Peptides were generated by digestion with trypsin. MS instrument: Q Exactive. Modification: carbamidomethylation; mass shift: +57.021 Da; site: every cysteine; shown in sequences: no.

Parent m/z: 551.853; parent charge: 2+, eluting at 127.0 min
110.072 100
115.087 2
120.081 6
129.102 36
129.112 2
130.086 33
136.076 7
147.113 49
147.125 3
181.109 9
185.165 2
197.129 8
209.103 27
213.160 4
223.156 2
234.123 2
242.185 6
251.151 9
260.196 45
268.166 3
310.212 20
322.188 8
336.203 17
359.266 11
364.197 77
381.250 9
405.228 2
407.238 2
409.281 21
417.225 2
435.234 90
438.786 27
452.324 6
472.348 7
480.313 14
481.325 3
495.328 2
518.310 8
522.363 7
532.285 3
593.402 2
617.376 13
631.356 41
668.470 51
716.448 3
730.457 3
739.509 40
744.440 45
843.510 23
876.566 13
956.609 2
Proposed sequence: (+42.01)-ALHAPVLVLK
Reliability: 99%
Modifications: acetylation on the N-terminus | Theoretical neutral mass: 1101.6910 Da | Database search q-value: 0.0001 | Precursor neutral mass: 1101.691 Da | Order taken from the database: none
Ions assigned: imm. H 110.072, y1-H2O+ 129.102, y1-NH3+ 130.086, y1+ 147.113, internal HA-CO 181.109, internal VL-CO 185.165, internal PV 197.129, internal HA 209.103, internal VL 213.160, internal LH-CO 223.156, y2-H2O+ 242.185, internal LH 251.151, y2+ 260.196, internal APV 268.166, internal PVL 310.212, internal LHA 322.188, a3+ 336.203, y3+ 359.266, b3+ 364.197, internal APVL 381.250, a4+ 407.238, internal PVLV 409.281, b4-H2O+ 417.225, b4+ 435.234, y8++ 438.786, y4+ 472.348, y9++ 495.328, internal PVLVL 522.363, b5+ 532.285, b6+ 631.356, y6+ 668.470, a7+ 716.448, y7+ 739.509, b7+ 744.440, b8+ 843.510, y8+ 876.566